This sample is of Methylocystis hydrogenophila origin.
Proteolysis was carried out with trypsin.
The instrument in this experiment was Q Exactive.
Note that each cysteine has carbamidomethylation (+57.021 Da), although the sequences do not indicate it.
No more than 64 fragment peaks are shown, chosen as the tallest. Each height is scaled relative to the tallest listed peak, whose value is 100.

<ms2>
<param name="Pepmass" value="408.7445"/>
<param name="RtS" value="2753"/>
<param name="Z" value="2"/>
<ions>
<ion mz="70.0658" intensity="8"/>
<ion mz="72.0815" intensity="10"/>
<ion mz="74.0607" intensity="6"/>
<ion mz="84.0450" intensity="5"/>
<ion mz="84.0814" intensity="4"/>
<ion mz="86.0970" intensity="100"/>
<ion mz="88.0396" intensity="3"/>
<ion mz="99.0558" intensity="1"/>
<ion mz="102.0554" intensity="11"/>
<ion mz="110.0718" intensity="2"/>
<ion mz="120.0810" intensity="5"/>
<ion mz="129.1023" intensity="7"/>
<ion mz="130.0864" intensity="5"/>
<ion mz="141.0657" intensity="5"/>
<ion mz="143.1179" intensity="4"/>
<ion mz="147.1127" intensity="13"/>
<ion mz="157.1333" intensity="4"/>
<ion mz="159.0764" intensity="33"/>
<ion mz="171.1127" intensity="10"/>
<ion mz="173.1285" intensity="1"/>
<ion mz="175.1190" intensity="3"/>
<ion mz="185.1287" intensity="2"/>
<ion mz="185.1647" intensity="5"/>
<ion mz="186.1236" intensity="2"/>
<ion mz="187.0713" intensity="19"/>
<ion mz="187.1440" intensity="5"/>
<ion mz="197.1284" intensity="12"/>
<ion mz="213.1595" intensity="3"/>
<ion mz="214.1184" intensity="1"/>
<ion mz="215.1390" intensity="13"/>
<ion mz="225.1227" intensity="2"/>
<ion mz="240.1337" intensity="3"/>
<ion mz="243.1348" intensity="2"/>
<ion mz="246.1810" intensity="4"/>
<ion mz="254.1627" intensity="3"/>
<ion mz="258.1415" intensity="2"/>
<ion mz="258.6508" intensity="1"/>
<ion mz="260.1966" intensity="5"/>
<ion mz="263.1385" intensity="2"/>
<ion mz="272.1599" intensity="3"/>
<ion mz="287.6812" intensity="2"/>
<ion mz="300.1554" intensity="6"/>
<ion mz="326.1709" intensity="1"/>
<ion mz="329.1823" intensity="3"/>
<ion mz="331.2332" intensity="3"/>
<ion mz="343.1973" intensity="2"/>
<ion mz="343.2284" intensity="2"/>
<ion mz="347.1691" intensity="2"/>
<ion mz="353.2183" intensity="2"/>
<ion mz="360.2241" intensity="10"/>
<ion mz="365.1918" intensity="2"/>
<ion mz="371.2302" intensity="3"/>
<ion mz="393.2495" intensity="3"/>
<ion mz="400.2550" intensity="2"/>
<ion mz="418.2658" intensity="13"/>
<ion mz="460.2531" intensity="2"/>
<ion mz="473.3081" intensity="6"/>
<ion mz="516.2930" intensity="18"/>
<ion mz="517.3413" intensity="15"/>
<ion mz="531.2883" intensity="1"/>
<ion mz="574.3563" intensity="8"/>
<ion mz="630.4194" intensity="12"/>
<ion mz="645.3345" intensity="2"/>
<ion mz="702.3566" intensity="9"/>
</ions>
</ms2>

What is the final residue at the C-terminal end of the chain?
K, lysine.

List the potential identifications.
1) DALVSAIK, 99%

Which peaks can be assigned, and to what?
86.0970 Imm-L/I, 159.0764 a2, 187.0713 b2, 418.2658 y4, 147.1127 y1, 630.4194 y6, 72.0815 Imm-V, 129.1023 y1-H2O, 300.1554 b3, 185.1647 internal LV-CO, 260.1966 y2, 130.0864 y1-NH3, 84.0814 Imm-K-NH3, 157.1333 internal AL-CO, 88.0396 a1, 371.2302 internal ALVS, 213.1595 internal LV, 331.2332 y3, 272.1599 a3, 185.1287 internal AL, 400.2550 y4-H2O

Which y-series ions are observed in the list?
y1, y2, y3, y4 and y6.